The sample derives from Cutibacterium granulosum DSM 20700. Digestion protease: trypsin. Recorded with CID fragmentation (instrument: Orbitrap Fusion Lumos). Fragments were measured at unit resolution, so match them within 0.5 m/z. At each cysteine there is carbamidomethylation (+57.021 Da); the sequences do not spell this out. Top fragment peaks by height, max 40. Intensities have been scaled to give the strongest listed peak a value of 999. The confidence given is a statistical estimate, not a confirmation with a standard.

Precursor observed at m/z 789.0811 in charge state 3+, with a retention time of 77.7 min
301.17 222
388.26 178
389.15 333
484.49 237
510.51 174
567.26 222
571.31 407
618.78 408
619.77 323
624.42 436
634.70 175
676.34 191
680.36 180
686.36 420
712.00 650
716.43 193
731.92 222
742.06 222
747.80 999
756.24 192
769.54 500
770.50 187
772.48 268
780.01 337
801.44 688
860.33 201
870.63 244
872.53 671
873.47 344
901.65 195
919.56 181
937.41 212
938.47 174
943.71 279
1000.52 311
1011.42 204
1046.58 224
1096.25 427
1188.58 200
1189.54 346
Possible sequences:
#1 TPIGAIAILSEAVEGAADDPEAVR - highly likely
PTMs: none
Chemical formula: C102H169N27O37
Monoisotopic mass: 2364.2173 Da
Precursor mass error: +1.8 ppm
Protein: Sensor-like histidine kinase SenX3 (H641_04638, U1GFL4)
Location: 166-189
Organism: Cutibacterium granulosum
Order not fixed by the main ion series: T1-A7, I8-V13, P20-E21
Assignments:
mz,ion
571.31,y_5+
686.36,y_6+
801.44,y_7+
872.53,y_8+
1000.52,y_10+
624.42,b_7+
618.78,b_13++
712.00,b_15++
747.80,b_16++
1011.42,b_21++
1046.58,b_22++
1096.25,b_23++
919.56,b_10-H2O+
873.47,y_8+ isotope